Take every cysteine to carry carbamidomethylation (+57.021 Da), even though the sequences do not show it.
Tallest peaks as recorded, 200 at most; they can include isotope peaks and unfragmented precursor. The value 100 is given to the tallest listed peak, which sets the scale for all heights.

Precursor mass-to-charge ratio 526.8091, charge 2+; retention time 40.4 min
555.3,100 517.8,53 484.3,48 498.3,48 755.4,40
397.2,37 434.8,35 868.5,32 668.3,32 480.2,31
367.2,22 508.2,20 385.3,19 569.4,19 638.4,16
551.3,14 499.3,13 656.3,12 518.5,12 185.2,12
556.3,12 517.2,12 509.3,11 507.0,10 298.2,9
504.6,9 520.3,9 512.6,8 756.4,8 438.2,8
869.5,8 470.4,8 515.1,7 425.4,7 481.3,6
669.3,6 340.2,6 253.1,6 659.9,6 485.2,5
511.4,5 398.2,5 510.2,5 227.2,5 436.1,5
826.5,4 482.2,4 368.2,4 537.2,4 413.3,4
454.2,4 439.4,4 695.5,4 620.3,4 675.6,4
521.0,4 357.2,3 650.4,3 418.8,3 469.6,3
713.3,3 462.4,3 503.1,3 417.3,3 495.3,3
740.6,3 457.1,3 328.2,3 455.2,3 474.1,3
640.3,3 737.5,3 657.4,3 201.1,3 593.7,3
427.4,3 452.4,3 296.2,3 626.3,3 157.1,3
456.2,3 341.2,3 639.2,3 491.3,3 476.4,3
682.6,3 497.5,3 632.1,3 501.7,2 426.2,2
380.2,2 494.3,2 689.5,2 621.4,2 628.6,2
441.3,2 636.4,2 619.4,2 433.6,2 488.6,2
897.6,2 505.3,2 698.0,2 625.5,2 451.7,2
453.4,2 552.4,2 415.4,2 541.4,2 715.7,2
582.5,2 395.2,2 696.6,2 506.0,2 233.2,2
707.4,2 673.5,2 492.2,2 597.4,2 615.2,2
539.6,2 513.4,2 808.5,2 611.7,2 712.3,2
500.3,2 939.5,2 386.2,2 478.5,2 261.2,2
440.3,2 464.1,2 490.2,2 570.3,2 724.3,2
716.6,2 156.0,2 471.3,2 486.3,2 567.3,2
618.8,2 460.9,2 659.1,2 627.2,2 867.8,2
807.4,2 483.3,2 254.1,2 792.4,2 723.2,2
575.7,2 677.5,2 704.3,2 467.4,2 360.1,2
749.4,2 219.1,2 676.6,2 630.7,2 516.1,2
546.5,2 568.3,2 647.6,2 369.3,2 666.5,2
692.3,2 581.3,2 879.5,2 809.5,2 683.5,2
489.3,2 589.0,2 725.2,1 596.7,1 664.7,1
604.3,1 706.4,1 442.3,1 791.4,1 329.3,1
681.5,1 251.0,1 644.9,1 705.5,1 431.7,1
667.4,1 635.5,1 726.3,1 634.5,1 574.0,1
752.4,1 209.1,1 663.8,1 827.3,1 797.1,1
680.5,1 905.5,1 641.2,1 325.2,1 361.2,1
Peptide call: LALSIASGLAH [99%]
Modifications: none
Monoisotopic mass: 1051.6026 Da
Bonds covered: 9 of 10
Neutral mass: 1051.604 Da
Cleavage: one end was not made by the enzyme
Order taken from the database: L1-A2
Annotated peaks:
- 227.2: y2
- 340.2: y3
- 397.2: y4
- 484.3: y5
- 555.3: y6
- 668.3: y7
- 755.4: y8
- 868.5: y9
- 434.8: y9++
- 185.2: b2
- 298.2: b3
- 385.3: b4
- 498.3: b5
- 569.4: b6
- 656.3: b7
- 713.3: b8
- 826.5: b9
- 897.6: b10
- 537.2: y6-H2O
- 650.4: y7-H2O
- 367.2: b4-H2O
- 480.2: b5-H2O
- 551.3: b6-H2O
- 638.4: b7-H2O
- 808.5: b9-H2O
- 157.1: a2
- 357.2: a4
- 517.8: prec-H2O++
- 368.2: b4-H2O iso1
- 386.2: b4 iso1
- 398.2: y4 iso1
- 481.3: b5-H2O iso1
- 485.2: y5 iso1
- 499.3: b5 iso1
- 552.4: b6-H2O iso1
- 556.3: y6 iso1
- 570.3: b6 iso1
- 639.2: b7-H2O iso1
- 657.4: b7 iso1
- 669.3: y7 iso1
- 756.4: y8 iso1
- 827.3: b9 iso1
- 869.5: y9 iso1

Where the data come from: Experimental condition: run type: standard; material: synthetic tryptic peptide pool. The peptide ions were fragmented by CID; the mass spectrometer was Orbitrap Fusion ETD. Low-resolution MS/MS; allow 0.5 m/z on fragment masses. The peptides are synthetic standards.